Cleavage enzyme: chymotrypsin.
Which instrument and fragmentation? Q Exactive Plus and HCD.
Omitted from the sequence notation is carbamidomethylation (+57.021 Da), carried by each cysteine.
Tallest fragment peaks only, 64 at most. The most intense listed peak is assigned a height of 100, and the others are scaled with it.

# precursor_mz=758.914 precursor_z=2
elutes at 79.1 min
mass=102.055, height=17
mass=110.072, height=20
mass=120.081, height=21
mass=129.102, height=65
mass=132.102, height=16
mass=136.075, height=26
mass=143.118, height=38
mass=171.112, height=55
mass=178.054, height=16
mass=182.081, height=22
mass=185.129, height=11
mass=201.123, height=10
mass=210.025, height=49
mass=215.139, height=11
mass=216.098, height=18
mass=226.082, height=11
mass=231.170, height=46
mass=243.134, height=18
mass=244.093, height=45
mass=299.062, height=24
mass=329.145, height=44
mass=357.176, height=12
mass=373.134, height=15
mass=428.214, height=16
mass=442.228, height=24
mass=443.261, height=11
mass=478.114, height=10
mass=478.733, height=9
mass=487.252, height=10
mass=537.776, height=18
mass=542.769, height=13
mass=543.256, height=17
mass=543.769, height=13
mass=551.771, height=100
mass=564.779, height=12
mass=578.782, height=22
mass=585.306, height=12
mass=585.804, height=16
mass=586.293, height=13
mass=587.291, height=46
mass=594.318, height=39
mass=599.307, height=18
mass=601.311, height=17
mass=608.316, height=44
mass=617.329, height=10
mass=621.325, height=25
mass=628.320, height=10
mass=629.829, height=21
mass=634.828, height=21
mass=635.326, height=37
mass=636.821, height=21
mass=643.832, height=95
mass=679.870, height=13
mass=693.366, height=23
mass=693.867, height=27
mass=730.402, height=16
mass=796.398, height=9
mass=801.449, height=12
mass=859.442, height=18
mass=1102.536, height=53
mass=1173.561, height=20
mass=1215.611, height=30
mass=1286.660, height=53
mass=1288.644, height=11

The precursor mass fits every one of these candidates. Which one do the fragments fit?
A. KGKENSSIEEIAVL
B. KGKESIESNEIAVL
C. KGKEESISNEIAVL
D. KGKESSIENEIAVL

Result: D, KGKESSIENEIAVL. Matching the b and y ions to the spectrum gives 11 for A, 12 for B, 12 for C and 14 for D.

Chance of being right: 0.99
Ions assigned: 102.06 is imm. E | 132.10 is y1 | 231.17 is y2 | 357.18 is int IEN | 373.13 is int ENE | 428.21 is int NEIA | 443.26 is b4 | 478.73 is b9-17^2 | 487.25 is b9^2 | 542.77 is b10-18^2 | 543.26 is b10-17^2 | 551.77 is b10^2 | 599.31 is b6-18 | 608.32 is b11^2 | 617.33 is b6 | 634.83 is b12-18^2 | 635.33 is b12-17^2 | 643.83 is b12^2 | 693.37 is b13^2 | 693.87 is b13^2 iso1 | 730.40 is b7 | 859.44 is b8 | 1102.54 is b10 | 1215.61 is b11 | 1286.66 is b12